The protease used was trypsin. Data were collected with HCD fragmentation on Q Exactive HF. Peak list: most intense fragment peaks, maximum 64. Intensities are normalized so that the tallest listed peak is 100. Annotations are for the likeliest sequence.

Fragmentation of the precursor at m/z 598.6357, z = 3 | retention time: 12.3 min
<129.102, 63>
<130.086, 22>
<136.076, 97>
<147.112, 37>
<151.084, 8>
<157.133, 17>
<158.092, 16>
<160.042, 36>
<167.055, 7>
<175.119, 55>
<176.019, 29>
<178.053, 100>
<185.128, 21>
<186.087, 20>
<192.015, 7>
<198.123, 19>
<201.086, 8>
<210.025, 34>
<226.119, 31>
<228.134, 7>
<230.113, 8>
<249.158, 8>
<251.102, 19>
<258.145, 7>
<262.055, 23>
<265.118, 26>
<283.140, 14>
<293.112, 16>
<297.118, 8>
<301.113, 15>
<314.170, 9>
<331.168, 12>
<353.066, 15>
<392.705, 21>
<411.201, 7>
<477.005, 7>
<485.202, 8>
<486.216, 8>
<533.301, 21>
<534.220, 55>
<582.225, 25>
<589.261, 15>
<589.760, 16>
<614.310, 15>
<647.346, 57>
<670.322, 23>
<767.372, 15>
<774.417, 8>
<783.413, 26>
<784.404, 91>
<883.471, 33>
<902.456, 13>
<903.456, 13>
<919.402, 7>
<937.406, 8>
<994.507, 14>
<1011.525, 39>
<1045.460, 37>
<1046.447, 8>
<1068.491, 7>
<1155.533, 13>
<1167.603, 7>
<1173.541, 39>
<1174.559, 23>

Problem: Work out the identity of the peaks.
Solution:
175.119: y1 +R
533.301: y5
647.346: y6 +N
784.404: y7 +H
392.705: y7^2
883.471: y8 +V
1011.525: y9 +Q
226.119: b2 +PQ
283.140: b3 +G
411.201: b4 +Q
158.092: y1-NH3
767.372: y7-NH3
994.507: y9-NH3
198.123: a2
258.145: int(TGV)
301.113: int(GQD)

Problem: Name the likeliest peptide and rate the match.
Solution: PQGQDTGVQVHNSLTGR - 0.99

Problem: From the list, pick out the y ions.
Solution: y1, y5, y6, y7, y8 and y9.

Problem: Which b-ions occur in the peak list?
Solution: b2, b3 and b4.

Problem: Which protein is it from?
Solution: Probable cysteine--tRNA ligase, mitochondrial (Cars2, Q8BYM8), residues 30 to 46.